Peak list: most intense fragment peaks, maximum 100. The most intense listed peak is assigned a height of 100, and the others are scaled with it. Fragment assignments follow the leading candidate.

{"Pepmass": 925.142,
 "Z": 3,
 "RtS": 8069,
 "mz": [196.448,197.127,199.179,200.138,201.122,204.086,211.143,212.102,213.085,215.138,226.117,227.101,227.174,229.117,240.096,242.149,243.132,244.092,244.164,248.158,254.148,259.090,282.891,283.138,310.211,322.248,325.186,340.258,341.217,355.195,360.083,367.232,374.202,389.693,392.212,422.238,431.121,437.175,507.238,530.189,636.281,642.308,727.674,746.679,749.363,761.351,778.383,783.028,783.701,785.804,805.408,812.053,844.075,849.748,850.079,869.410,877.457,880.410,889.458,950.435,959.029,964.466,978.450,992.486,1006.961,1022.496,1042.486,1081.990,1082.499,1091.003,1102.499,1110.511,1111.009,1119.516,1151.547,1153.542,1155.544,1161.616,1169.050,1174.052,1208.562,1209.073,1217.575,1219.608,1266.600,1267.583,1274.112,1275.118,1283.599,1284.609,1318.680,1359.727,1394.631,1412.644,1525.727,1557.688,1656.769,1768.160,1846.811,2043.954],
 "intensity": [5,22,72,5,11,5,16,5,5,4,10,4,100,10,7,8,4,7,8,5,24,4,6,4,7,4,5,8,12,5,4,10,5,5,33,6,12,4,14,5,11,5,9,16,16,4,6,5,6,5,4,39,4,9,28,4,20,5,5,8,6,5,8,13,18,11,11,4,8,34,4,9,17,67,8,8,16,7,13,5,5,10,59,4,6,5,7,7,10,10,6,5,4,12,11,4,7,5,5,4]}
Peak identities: 227.17 (b2), 199.18 (a2), 1119.52 (y21(2+)), 1217.58 (y23(2+)), 812.05 (y23(3+)), 1091.00 (y20(2+)), 392.21 (y4), 254.15 (internal PVG), 197.13 (internal PV), 877.46 (y8), 1006.96 (y18(2+)), 1111.01 (y21-NH3(2+)), 749.36 (y7), 211.14 (internal LP), 1155.54 (y10), 507.24 (y5), 992.49 (y9), 1169.05 (y22(2+)), 1412.64 (y12), 636.28 (y6), 1525.73 (y13), 1042.49 (y19(2+)), 1284.61 (y11 isotope), 226.12 (internal GPA), 1283.60 (y11), 1209.07 (y23-NH3(2+)), 367.23 (internal LPVG), 1110.51 (y21-H2O(2+)), 849.75 (y24(3+)), 978.45 (y17(2+)), 1082.50 (y20-NH3(2+)), 340.26 (b3), 1656.77 (y14), 310.21 (internal LPV), 1274.11 (y24(2+)), 422.24 (internal PVGPA), 374.20 (y4-H2O), 325.19 (internal VGPA), 642.31 (y11(2+)), 1208.56 (y23-H2O(2+)), 248.16 (y2), 1394.63 (y12-H2O), 215.14 (internal LE-CO), 1081.99 (y20-H2O(2+)), 243.13 (internal LE), 283.14 (internal GPAG), 322.25 (b3-H2O)
Peptide: LILPVGPAGGNQMLEQYDKLEDGSTK
Est. probability: 0.99
Formula: C121H197N31O41S
Calculated monoisotopic mass: 2772.4004 Da
Taxon: Sparus aurata

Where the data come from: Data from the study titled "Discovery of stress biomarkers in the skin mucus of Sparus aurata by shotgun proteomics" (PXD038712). Organism of origin: Sparus aurata. Experimental condition: material: skin mucus; treatment: hypoxia. Protease: trypsin. Tandem mass spectra were obtained on Q Exactive.